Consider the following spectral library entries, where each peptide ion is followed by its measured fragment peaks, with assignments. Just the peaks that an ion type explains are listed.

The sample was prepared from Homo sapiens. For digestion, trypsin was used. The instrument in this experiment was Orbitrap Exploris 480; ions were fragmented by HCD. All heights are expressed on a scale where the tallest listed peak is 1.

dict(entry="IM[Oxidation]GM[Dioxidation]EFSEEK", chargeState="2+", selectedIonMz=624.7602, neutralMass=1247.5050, moz=[1135.429, 1071.433, 1038.407, 988.393, 931.377, 768.341, 750.330, 639.299, 592.764, 568.215, 536.220, 492.231, 481.180, 474.220, 405.198, 387.187, 368.096, 350.100, 318.150, 276.155, 261.127, 258.145, 197.129, 147.113, 130.086], intensity=[0.23, 0.22, 0.02, 1.00, 0.07, 0.11, 0.02, 0.15, 0.20, 0.09, 0.23, 0.21, 0.03, 0.02, 0.08, 0.08, 0.04, 0.07, 0.03, 0.17, 0.11, 0.13, 0.14, 0.16, 0.09], ion=["y9", "y9-64", "b9-64", "y8", "y7", "y6", "y6-18", "y5", "parent-64^2", "y9^2", "y9-64^2", "y4", "b4", "y4-18", "y3", "y3-18", "int. M[Oxidation]GM[Dioxidation]", "int. GM[Dioxidation]E", "b3", "y2", "b2", "y2-18", "b2-64", "y1", "y1-17"])
P(correct): 0.90